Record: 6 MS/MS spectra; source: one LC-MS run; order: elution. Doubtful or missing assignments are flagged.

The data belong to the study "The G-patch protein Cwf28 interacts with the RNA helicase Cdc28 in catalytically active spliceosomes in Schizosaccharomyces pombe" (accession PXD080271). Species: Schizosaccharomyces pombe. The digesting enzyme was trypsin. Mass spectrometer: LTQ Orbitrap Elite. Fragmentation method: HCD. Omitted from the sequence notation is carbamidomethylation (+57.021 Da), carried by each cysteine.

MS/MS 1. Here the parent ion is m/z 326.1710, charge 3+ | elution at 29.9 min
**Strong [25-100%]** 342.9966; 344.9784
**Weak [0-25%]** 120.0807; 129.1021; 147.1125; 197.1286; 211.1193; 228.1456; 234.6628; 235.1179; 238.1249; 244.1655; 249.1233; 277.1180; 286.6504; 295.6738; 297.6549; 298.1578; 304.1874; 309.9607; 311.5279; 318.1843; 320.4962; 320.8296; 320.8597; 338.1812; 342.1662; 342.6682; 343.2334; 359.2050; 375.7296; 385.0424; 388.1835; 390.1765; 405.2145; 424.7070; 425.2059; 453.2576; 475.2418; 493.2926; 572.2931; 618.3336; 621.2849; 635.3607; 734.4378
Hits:
#1 KFEPHYR, highly likely
Formula: C46H65N13O11
Explained intensity: 14%
Ion assignments: 120.0807 [Imm-F] | 238.1249 [y3(2+)] | 286.6504 [y4(2+)] | 320.4962 [prec-NH3(3+)] | 338.1812 [y2] | 342.1662 [y5-H2O(2+)] | 388.1835 [b3-NH3] | 405.2145 [b3] | 424.7070 [y6(2+)] | 475.2418 [y3] | 572.2931 [y4]

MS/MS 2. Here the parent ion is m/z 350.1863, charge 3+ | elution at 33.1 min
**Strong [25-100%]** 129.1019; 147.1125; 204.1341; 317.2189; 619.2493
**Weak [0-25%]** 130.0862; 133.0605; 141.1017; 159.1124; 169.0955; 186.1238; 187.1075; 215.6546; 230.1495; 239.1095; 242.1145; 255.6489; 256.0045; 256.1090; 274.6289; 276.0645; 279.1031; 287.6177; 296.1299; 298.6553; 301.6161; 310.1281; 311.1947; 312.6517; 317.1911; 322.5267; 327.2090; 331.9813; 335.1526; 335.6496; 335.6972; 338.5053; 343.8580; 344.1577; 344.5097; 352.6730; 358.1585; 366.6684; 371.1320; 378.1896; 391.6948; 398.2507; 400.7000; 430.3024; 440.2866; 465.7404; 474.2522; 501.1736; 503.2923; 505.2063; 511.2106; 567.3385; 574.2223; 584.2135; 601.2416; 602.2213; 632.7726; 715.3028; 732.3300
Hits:
#1 TKDCNLLGK, almost certain
Formula: C43H77N13O15S
Explained intensity: 65%
Ion assignments: 129.1019 [y1-H2O] | 130.0862 [y1-NH3] | 147.1125 [y1] | 159.1124 [y3(2+)] | 186.1238 [y2-H2O] | 187.1075 [y2-NH3] | 204.1341 [y2] | 215.6546 [y4(2+)] | 230.1495 [b2] | 276.0645 [internal DC] | 301.6161 [b5-NH3(2+)] | 310.1281 [b5(2+)] | 317.2189 [y3] | 344.5097 [prec-NH3(3+)] | 358.1585 [b6-NH3(2+)] | 366.6684 [b6(2+)] | 430.3024 [y4] | 465.7404 [y8-NH3(2+)] | 474.2522 [y8(2+)] | 505.2063 [b4] | 601.2416 [b5-H2O] | 602.2213 [b5-NH3] | 619.2493 [b5] | 715.3028 [b6-NH3] | 732.3300 [b6]

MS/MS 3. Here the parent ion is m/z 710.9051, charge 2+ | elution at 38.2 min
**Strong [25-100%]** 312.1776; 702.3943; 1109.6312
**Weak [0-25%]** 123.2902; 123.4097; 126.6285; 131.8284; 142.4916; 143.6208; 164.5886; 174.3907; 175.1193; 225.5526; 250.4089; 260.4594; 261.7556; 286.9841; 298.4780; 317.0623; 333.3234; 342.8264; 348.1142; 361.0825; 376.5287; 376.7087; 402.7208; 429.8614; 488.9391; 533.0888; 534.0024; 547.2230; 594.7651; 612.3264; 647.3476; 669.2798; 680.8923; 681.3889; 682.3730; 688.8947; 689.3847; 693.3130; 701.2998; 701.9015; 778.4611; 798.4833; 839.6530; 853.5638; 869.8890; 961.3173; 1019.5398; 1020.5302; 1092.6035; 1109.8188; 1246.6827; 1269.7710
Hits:
#1 RVASTIGIPVDHR, more likely than not
Ion assignments: 175.1193 [y1] | 312.1776 [y2] | 701.9015 [prec-H2O(2+)] | 702.3943 [prec-NH3(2+)] | 798.4833 [b8] | 1092.6035 [b11-NH3] | 1109.6312 [b11] | 1246.6827 [b12]

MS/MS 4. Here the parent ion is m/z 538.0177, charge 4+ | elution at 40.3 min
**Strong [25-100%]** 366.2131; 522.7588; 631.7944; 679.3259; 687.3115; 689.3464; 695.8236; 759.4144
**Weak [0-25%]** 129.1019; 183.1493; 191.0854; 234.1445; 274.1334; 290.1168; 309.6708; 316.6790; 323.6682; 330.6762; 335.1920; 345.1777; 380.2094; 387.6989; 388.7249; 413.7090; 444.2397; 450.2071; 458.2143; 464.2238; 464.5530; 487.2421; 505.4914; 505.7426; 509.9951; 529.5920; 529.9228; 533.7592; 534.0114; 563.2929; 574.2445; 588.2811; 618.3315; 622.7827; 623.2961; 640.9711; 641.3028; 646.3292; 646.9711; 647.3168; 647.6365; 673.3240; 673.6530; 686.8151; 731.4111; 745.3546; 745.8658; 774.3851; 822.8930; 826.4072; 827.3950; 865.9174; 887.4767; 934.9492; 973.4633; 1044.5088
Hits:
#1 LPAHSGPVQSMAFHPQETSK, almost certain
Formula: C94H145N27O29S
Explained intensity: 66%
From protein: Pre-mRNA-processing factor 17 (prp17, O43071)
Species: Schizosaccharomyces pombe
Ion assignments: 129.1019 [y1-H2O] | 183.1493 [a2] | 234.1445 [y2] | 290.1168 [internal SMA] | 330.6762 [b7(2+)] | 335.1920 [y3] | 345.1777 [y6(2+)] | 380.2094 [b8(2+)] | 413.7090 [y7(2+)] | 444.2397 [b9(2+)] | 450.2071 [internal PAHSG] | 487.2421 [y8(2+)] | 522.7588 [y9(2+)] | 529.5920 [y14(3+)] | 529.9228 [y14(3+) isotope] | 533.7592 [prec-NH3(4+)] | 534.0114 [prec-NH3(4+) isotope] | 563.2929 [b6] | 588.2811 [y10(2+)] | 623.2961 [y17(3+)] | 631.7944 [y11(2+)] | 646.9711 [y18(3+)] | 679.3259 [y19(3+)] | 686.8151 [y12-H2O(2+)] | 687.3115 [y12-NH3(2+)] | 689.3464 [y6] | 695.8236 [y12(2+)] | 745.3546 [y13(2+)] | 759.4144 [b8] | 826.4072 [y7] | 865.9174 [y16(2+)] | 887.4767 [b9] | 1044.5088 [y9]

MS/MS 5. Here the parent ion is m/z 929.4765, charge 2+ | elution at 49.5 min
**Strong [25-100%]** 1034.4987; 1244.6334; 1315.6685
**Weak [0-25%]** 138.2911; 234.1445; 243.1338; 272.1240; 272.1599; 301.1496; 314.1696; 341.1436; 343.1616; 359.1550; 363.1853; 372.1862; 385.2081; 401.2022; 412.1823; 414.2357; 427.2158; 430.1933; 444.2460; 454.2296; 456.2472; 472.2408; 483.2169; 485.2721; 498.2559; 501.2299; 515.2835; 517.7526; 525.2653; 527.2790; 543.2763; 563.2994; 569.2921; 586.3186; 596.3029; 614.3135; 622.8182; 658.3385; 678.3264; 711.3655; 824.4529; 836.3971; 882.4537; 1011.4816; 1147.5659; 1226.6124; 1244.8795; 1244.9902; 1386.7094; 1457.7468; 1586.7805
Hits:
#1 SAIEAAAPIPTSADTVESK, almost certain
Formula: C79H132N20O31
Explained intensity: 85%
From protein: Meiotically up-regulated protein C8C9.04 (SPAC8C9.04, O14273)
Species: Schizosaccharomyces pombe
Ion assignments: 234.1445 [y2] | 243.1338 [internal IE] | 272.1240 [internal EAA] | 272.1599 [b3] | 314.1696 [internal AIE] | 343.1616 [internal EAAA] | 363.1853 [y3] | 385.2081 [internal AIEA] | 401.2022 [b4] | 444.2460 [y4-H2O] | 454.2296 [b5-H2O] | 472.2408 [b5] | 515.2835 [a6] | 517.7526 [y10(2+)] | 525.2653 [b6-H2O] | 543.2763 [b6] | 563.2994 [y5] | 586.3186 [a7] | 596.3029 [b7-H2O] | 614.3135 [b7] | 622.8182 [y12(2+)] | 658.3385 [y13(2+)] | 678.3264 [y6] | 711.3655 [b8] | 824.4529 [b9] | 836.3971 [y8] | 1034.4987 [y10] | 1226.6124 [y12-H2O] | 1244.6334 [y12] | 1315.6685 [y13] | 1386.7094 [y14] | 1457.7468 [y15] | 1586.7805 [y16]

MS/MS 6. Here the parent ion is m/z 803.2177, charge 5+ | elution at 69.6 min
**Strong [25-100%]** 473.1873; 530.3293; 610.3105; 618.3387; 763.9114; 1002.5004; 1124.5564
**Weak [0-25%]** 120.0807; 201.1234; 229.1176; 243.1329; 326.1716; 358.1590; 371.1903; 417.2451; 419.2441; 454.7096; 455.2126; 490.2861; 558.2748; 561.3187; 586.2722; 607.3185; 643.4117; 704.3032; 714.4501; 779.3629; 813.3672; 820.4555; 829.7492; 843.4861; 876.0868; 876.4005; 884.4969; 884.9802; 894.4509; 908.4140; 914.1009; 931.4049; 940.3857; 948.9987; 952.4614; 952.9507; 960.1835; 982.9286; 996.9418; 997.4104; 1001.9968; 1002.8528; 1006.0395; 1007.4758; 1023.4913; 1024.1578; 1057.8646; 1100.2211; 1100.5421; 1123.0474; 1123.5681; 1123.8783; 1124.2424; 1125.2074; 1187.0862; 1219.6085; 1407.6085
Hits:
#1 HLENLGDEVEQDWKPLVIEQIPTRDDVEAILLER, highly likely
Formula: C177H283N47O59
Explained intensity: 46%
From protein: Pre-mRNA-splicing factor cwf12 (cwf12, O74370)
Species: Schizosaccharomyces pombe
Ion assignments: 358.1590 [internal EVE] | 371.1903 [internal IEQ] | 417.2451 [y3] | 454.7096 [b8(2+)] | 473.1873 [internal DEVE] | 530.3293 [y4] | 607.3185 [b5] | 643.4117 [y5] | 714.4501 [y6] | 763.9114 [y13(2+)] | 779.3629 [b7] | 820.4555 [y14(2+)] | 843.4861 [y7] | 884.4969 [y15(2+)] | 908.4140 [b8] | 948.9987 [y16(2+)] | 952.4614 [b16(2+)] | 1001.9968 [b17(2+)] | 1002.5004 [b17(2+) isotope] | 1007.4758 [b9] | 1024.1578 [b26(3+)] | 1100.2211 [b28(3+)] | 1123.0474 [b19(2+)] | 1123.8783 [b29(3+)] | 1187.0862 [b20(2+)]